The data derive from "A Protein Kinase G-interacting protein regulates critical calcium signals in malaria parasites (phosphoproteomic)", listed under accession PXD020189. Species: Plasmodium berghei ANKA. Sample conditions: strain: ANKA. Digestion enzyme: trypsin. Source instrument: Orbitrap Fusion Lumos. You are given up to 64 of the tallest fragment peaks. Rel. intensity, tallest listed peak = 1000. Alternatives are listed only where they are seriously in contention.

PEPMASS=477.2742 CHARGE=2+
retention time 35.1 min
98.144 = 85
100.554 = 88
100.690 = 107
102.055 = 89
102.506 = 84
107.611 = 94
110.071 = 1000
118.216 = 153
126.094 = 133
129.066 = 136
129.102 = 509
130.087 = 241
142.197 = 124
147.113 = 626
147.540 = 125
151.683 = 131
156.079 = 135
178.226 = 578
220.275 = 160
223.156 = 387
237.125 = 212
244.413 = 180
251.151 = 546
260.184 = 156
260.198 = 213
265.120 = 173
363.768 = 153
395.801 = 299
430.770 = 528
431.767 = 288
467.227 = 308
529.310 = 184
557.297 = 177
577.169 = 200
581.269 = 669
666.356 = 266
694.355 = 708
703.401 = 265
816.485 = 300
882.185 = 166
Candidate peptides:
1. HLSENLIK, confident
Modified residues: none; Chemical formula: C42H72N12O13; Calculated mass: 952.5342 Da; Precursor error: -0.3 ppm; Share of listed intensity explained: 56%; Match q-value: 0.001; Protein's organism: Plasmodium berghei; Observed mass: 952.534 Da; Order not fixed by the main ion series: S3-E4
Annotation: 102.06 E immonium | 110.07 H immonium | 129.10 y1-H2O+ | 130.09 y1-NH3+ | 147.11 y1+ | 223.16 a2+ | 251.15 b2+ | 260.20 y2+ | 467.23 b4+ | 581.27 b5+ | 666.36 a6+ | 694.36 b6+ | 703.40 y6+ | 816.49 y7+